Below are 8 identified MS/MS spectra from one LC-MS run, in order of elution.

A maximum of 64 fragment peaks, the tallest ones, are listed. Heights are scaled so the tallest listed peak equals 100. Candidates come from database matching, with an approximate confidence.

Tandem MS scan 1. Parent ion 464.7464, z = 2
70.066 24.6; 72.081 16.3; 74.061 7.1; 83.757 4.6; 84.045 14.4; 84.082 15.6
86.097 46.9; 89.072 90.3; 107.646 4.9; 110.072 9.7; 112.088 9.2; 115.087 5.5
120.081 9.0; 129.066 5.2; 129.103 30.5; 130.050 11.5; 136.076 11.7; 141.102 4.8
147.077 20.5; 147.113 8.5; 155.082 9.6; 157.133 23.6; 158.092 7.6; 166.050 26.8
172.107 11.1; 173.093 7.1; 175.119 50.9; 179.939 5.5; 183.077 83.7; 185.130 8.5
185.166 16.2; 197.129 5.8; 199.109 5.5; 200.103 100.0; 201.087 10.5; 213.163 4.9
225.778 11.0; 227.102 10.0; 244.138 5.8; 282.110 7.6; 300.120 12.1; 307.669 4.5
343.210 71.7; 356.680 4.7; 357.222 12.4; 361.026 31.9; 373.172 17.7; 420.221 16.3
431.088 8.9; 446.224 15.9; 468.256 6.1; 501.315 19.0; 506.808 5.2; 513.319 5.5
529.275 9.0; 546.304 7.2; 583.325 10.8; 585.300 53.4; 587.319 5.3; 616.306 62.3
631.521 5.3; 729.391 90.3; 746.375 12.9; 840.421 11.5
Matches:
1) AQLSRPEQ [very high, 98%]
Explained intensity: 45%
Fragment matches: 70.066 [Imm-P], 84.045 [Imm-E-H2O], 86.097 [Imm-L/I], 112.088 [Imm-R-NH3], 129.066 [y1-H2O], 130.050 [y1-NH3], 147.077 [y1], 172.107 [a2], 183.077 [b2-NH3], 199.109 [int PE-CO], 200.103 [b2], 227.102 [int PE], 357.222 [int LSR], 373.172 [y3], 420.221 [y7-H2O 2+], 529.275 [y4], 616.306 [y5], 729.391 [y6], 840.421 [y7-NH3]

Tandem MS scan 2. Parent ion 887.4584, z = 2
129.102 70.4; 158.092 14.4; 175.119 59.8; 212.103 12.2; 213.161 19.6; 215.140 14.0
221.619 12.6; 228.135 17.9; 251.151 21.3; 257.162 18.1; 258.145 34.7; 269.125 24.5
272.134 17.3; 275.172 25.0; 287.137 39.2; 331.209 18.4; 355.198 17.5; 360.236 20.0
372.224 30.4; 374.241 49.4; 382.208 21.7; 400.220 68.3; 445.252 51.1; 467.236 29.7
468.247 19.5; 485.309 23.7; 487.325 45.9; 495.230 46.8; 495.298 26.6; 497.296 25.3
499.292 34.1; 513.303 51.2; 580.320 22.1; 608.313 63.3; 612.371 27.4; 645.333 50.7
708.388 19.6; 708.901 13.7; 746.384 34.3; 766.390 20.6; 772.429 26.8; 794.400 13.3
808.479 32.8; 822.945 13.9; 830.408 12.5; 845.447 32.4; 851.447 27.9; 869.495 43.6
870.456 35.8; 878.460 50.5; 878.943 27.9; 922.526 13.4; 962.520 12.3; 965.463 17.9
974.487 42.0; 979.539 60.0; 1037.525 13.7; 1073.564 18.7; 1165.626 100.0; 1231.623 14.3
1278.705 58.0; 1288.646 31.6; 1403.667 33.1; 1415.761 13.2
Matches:
1) ELKDGGTVEVTPTSAGGR [very high, 99%]
Explained intensity: 27%
Fragment matches: 158.092 [y1-NH3], 175.119 [y1], 215.140 [a2], 258.145 [int GTV], 272.134 [y3-NH3], 468.247 [b4-H2O], 645.333 [y7], 746.384 [y8], 766.390 [y16 2+], 822.945 [y17 2+], 845.447 [y9], 878.460 [prec-H2O 2+], 878.943 [prec-NH3 2+], 974.487 [y10], 1073.564 [y11], 1231.623 [y13], 1288.646 [y14], 1403.667 [y15]

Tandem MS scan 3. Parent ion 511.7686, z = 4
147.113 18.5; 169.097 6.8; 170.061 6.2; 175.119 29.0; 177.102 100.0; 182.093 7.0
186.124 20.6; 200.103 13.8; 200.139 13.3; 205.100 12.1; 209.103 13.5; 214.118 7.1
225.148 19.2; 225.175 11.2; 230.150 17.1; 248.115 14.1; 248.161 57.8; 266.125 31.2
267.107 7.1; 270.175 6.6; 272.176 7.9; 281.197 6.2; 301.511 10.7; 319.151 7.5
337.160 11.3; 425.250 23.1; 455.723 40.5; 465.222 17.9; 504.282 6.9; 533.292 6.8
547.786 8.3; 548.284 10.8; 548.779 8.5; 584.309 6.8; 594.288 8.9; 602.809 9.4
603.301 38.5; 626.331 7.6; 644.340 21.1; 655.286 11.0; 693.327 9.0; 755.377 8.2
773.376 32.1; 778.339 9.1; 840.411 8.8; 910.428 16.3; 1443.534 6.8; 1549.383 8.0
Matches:
1) GAHAQLDGKVNIGKEYDTK [high, 90%]
Explained intensity: 26%
Fragment matches: 147.113 [y1], 230.150 [y2-H2O], 248.115 [b3-H2O], 248.161 [y2], 266.125 [b3], 319.151 [b4-H2O], 337.160 [b4], 465.222 [b5], 655.286 [y5], 693.327 [b7], 840.411 [y7]

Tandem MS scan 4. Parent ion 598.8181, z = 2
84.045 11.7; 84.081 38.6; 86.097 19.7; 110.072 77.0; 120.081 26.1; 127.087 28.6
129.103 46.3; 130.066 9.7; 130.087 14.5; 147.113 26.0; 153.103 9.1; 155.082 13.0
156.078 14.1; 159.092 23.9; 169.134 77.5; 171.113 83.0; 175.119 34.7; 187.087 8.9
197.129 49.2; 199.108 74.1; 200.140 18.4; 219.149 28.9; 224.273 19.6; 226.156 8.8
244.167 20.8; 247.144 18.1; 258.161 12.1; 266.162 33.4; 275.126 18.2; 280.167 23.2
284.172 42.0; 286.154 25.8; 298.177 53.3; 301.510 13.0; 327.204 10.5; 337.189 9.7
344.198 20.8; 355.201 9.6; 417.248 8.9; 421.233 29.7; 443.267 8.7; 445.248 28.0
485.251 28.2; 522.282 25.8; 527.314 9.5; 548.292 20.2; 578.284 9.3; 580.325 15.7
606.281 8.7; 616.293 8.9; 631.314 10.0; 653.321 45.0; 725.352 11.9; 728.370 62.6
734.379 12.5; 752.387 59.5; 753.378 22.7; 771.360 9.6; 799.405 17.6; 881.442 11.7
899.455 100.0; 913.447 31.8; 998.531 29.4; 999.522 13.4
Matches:
1) TPVFVMTHHK [very high, 99%]
Explained intensity: 68%
Fragment matches: 84.081 [Imm-K-NH3], 110.072 [Imm-H], 120.081 [Imm-F], 129.103 [y1-H2O], 130.087 [y1-NH3], 147.113 [y1], 169.134 [int PV-CO], 171.113 [a2], 197.129 [int PV], 199.108 [b2], 219.149 [int VF-CO], 247.144 [int VF], 266.162 [y2-H2O], 275.126 [int HH], 280.167 [b3-H2O], 284.172 [y2], 298.177 [b3], 344.198 [int PVF], 417.248 [a4], 421.233 [y3], 443.267 [int PVFV], 445.248 [b4], 522.282 [y4], 548.292 [y9 2+], 653.321 [y5], 734.379 [y6-H2O], 752.387 [y6], 881.442 [y7-H2O], 899.455 [y7], 913.447 [b8], 998.531 [y8]

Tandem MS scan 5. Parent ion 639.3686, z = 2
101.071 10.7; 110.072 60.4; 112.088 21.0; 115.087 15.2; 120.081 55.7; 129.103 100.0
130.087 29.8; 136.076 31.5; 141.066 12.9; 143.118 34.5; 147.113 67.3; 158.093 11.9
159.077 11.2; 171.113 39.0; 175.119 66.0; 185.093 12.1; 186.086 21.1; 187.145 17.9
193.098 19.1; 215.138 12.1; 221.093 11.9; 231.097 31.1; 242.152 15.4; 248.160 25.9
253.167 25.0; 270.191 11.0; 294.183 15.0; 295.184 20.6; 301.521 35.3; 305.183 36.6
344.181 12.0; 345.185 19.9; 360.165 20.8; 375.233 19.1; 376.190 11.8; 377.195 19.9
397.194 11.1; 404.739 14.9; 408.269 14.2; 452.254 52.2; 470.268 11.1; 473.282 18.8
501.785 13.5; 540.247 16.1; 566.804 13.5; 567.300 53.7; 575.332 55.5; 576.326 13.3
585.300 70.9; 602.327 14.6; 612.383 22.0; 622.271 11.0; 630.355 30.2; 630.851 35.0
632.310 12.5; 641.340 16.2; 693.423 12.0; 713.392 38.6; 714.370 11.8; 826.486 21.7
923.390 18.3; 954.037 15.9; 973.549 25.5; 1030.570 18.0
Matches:
1) LREADKIFGTK [very high, 99%]
Explained intensity: 43%
Fragment matches: 112.088 [Imm-R-NH3], 120.081 [Imm-F], 129.103 [y1-H2O], 130.087 [y1-NH3], 147.113 [y1], 248.160 [y2], 253.167 [b2-NH3], 270.191 [b2], 305.183 [y3], 404.739 [y7 2+], 452.254 [y4], 470.268 [b4], 585.300 [b5], 630.355 [prec-H2O 2+], 630.851 [prec-NH3 2+], 693.423 [y6], 713.392 [b6], 826.486 [b7], 973.549 [b8], 1030.570 [b9]

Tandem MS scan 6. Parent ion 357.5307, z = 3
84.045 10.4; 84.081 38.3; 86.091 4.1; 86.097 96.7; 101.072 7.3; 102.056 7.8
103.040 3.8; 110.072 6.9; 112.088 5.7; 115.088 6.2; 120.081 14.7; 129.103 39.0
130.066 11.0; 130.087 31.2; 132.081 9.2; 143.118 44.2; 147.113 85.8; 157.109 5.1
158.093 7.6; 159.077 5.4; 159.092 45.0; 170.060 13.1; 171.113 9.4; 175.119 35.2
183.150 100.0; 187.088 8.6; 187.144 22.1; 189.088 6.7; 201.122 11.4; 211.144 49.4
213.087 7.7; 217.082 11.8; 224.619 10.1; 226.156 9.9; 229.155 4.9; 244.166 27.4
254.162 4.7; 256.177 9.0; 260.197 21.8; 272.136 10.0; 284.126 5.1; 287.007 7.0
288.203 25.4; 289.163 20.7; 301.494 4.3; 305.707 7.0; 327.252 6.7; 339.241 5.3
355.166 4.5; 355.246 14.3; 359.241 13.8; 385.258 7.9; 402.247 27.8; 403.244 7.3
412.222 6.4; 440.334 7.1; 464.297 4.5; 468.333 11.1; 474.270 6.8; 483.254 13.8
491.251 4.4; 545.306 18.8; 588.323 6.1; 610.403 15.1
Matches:
1) KPDAAWLNR [very high, 99%]
Explained intensity: 30%
Fragment matches: 84.081 [Imm-K-NH3], 86.097 [Imm-L/I], 112.088 [Imm-R-NH3], 157.109 [y1-H2O], 158.093 [y1-NH3], 159.092 [Imm-W], 175.119 [y1], 226.156 [b2], 272.136 [y2-NH3], 284.126 [int PDA], 289.163 [y2], 402.247 [y3], 412.222 [b4], 483.254 [b5], 588.323 [y4]

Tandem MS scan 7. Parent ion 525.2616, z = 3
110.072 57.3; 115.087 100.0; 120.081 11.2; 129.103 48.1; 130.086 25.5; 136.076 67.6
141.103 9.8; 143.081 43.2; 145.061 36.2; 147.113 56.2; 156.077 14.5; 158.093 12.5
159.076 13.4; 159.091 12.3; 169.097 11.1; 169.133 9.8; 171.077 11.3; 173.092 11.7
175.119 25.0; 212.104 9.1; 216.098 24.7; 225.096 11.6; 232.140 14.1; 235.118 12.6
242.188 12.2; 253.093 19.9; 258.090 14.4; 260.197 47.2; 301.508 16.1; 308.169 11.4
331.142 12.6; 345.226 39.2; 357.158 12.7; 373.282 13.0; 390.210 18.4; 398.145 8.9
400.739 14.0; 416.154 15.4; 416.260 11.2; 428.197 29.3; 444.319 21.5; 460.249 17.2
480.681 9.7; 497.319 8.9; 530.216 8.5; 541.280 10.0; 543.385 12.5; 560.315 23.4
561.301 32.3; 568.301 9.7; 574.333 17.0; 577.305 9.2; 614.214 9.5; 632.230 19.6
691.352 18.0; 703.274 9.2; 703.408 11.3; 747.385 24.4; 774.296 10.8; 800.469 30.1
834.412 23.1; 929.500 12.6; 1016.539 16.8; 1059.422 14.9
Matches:
1) AAYDHSEPC(cam)VAIIK [very high, 99%]
Explained intensity: 56%
Fragment matches: 110.072 [Imm-H], 115.087 [a2], 129.103 [y1-H2O], 130.086 [y1-NH3], 136.076 [Imm-Y], 143.081 [b2], 147.113 [y1], 225.096 [int HS], 242.188 [y2-H2O], 253.093 [int DH], 258.090 [int PC(cam)], 260.197 [y2], 331.142 [int C(cam)VA], 357.158 [int PC(cam)V], 373.282 [y3], 400.739 [y7 2+], 416.154 [int YDH], 428.197 [int PC(cam)VA], 444.319 [y4], 541.280 [int PC(cam)VAI], 543.385 [y5], 568.301 [y10-H2O 2+], 577.305 [y10 2+], 703.408 [y6], 774.296 [b7], 800.469 [y7], 929.500 [y8], 1016.539 [y9]

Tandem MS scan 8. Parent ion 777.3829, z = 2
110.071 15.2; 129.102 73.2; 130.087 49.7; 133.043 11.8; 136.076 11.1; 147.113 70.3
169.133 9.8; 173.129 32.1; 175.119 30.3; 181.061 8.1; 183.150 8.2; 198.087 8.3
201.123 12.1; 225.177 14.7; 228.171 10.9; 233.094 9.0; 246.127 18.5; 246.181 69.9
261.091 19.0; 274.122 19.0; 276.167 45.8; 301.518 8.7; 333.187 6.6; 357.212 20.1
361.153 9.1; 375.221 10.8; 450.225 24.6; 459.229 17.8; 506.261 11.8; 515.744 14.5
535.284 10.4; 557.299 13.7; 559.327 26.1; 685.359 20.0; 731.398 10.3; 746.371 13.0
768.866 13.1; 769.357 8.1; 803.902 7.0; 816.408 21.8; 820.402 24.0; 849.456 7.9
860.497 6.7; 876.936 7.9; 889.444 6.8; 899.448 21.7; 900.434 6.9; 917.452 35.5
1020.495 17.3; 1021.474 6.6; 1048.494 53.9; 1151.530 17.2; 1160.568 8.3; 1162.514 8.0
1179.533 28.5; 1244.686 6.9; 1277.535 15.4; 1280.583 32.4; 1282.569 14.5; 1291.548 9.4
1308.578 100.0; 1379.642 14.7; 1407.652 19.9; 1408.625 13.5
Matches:
1) RLTGEQMTMMEVK [very high, 99%]
Explained intensity: 65%
Fragment matches: 129.102 [y1-H2O], 130.087 [y1-NH3], 147.113 [y1], 228.171 [y2-H2O], 233.094 [int MT], 246.181 [y2], 261.091 [int ME], 357.212 [y3-H2O], 361.153 [int QMT], 375.221 [y3], 450.225 [b8-H2O 2+], 459.229 [b8 2+], 506.261 [y4], 515.744 [b9-H2O 2+], 557.299 [b5], 685.359 [b6], 768.866 [prec-NH3 2+], 816.408 [b7], 899.448 [b8-H2O], 900.434 [b8-NH3], 917.452 [b8], 1020.495 [a9], 1048.494 [b9], 1151.530 [a10], 1162.514 [b10-NH3], 1179.533 [b10], 1280.583 [a11], 1291.548 [b11-NH3], 1308.578 [b11], 1379.642 [y12-H2O], 1407.652 [b12]

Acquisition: The sample material stems from Streptomyces peucetius subsp. caesius. Proteins were proteolysed with trypsin. Which instrument and fragmentation? Q Exactive HF and HCD.